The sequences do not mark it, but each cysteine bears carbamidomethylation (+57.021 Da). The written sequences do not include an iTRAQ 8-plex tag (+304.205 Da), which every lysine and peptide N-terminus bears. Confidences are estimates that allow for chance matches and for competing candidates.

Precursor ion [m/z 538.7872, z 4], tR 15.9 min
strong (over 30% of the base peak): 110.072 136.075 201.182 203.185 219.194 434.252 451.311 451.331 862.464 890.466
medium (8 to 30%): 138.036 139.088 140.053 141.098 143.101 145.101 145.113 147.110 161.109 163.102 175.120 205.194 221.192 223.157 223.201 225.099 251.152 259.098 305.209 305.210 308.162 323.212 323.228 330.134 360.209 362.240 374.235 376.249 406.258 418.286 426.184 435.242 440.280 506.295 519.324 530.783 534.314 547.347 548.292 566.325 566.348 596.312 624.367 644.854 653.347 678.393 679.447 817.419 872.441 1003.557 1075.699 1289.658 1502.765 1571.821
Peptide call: EITEEDDLSHLDK, 90%
Modifications: only the fixed ones
Calculated mass: 2151.1157 Da
Error: +1.9 ppm
Bond coverage: 5 of 12
Protein match: Uncharacterized protein (Ahy_A05g021717, A0A445CY80)
Organism: Arachis hypogaea
Neutral mass: 2151.120 Da
Peak assignments:
451.311 y1
566.348 y2
566.325 y7²⁺
434.252 b1
547.347 b2
406.258 a1
110.072 imm H

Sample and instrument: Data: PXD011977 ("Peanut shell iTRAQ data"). The sample under study is from Arachis hypogaea. Conditions of this sample: run type: fraction series; material: shell; extract: high-pH reversed-phase peptide fraction; itraq channels: mixed treatment conditions. Proteins were digested with trypsin. The mass spectrometer used for acquisition was TripleTOF 5600.